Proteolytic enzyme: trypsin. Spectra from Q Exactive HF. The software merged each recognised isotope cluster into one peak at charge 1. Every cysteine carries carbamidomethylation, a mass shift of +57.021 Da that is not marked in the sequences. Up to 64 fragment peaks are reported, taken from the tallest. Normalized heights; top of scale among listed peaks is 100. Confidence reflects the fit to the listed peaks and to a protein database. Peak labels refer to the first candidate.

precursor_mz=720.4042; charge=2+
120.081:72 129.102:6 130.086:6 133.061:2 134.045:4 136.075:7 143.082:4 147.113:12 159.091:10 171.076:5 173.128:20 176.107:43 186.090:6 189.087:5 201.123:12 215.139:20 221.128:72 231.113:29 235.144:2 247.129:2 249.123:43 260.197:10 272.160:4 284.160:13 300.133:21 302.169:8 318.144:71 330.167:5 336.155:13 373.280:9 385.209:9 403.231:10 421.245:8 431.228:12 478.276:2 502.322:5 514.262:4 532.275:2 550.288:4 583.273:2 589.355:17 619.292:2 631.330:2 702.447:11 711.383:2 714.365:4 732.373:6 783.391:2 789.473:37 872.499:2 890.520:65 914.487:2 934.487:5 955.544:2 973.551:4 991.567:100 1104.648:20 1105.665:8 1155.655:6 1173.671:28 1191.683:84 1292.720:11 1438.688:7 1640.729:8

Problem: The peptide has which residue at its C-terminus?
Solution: Lysine, i.e. K.

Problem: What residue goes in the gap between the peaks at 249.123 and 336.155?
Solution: Difference 87.032, in line with serine (S) (residue mass 87.032).

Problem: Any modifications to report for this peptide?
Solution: The answer is no.

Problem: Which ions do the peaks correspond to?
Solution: {"imm. F": 120.081, "y1-H2O": 129.102, "y1-NH3": 130.086, "y1": 147.113, "internal-TS-H2O": 171.076, "internal-SL-CO": 173.128, "internal-TS": 189.087, "internal-SL": 201.123, "internal-LT": 215.139, "a2": 221.128, "b2-H2O": 231.113, "b2": 249.123, "y2": 260.197, "internal-TSL-H2O": 284.160, "internal-TSL": 302.169, "b3-H2O": 318.144, "internal-LSE": 330.167, "b3": 336.155, "y3": 373.280, "b4-H2O": 431.228, "y4": 502.322, "b5-H2O": 532.275, "b5": 550.288, "y5": 589.355, "y7": 789.473, "y8": 890.520, "y9-H2O": 973.551, "y9": 991.567, "y10": 1104.648, "y11-H2O": 1173.671, "y11": 1191.683, "y12": 1292.720}

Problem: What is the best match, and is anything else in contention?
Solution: FTSLTTSLSELLK, confident, 99%

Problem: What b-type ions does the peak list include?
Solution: b2, b3 and b5.

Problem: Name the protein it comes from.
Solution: TSA1-like protein (NAI2, Q9LSB4), residues 715 to 727 (other genes whose proteins hold it: 2).

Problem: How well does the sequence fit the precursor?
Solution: The m/z calculates to 720.4032, so the error is +1.3 ppm.

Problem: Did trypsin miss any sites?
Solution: There are none.